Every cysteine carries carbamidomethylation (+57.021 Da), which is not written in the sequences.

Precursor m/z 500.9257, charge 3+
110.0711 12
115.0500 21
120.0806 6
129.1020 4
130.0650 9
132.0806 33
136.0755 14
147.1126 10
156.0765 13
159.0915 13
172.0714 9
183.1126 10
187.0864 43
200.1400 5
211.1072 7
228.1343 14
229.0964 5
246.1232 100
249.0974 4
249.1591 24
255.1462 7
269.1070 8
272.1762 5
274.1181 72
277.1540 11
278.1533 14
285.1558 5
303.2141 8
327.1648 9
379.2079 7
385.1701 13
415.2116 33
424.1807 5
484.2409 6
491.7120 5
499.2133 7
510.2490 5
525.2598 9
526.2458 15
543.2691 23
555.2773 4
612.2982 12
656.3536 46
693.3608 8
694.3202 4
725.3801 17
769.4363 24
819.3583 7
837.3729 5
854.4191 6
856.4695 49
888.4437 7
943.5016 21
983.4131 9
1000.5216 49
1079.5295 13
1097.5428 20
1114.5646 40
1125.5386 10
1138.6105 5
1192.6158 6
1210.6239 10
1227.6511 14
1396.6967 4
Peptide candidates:
1. SWLNGSSLLQHMK (confident, 99%)
Modified residues: none | Formula: C66H105N19O19S | Precursor error: -0.1 ppm | Order not shown by the fragments: S1-W2
Peaks accounted for: {"147.1126": "y1", "278.1533": "y2", "415.2116": "y3", "543.2691": "y4", "656.3536": "y5", "769.4363": "y6", "856.4695": "y7", "943.5016": "y8", "1000.5216": "y9", "1114.5646": "y10", "1227.6511": "y11", "274.1181": "b2", "129.1020": "y1-H2O", "525.2598": "y4-H2O", "526.2458": "y4-NH3", "1097.5428": "y10-NH3", "1210.6239": "y11-NH3", "1396.6967": "y12-NH3", "246.1232": "a2", "172.0714": "internal-NG", "200.1400": "internal-LN-CO", "228.1343": "internal-LN", "269.1070": "internal-HM", "285.1558": "internal-LNG", "379.2079": "internal-LQH", "510.2490": "internal-LQHM", "110.0711": "imm. H", "159.0915": "imm. W"}

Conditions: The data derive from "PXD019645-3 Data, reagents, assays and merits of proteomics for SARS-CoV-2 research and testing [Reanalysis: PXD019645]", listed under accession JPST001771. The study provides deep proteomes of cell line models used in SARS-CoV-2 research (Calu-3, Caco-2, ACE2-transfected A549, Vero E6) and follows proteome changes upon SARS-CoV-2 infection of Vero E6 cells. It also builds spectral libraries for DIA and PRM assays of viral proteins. Recorded for this sample: material: cells. Enzymatic digestion was performed using trypsin. MS/MS acquired on Orbitrap Fusion Lumos.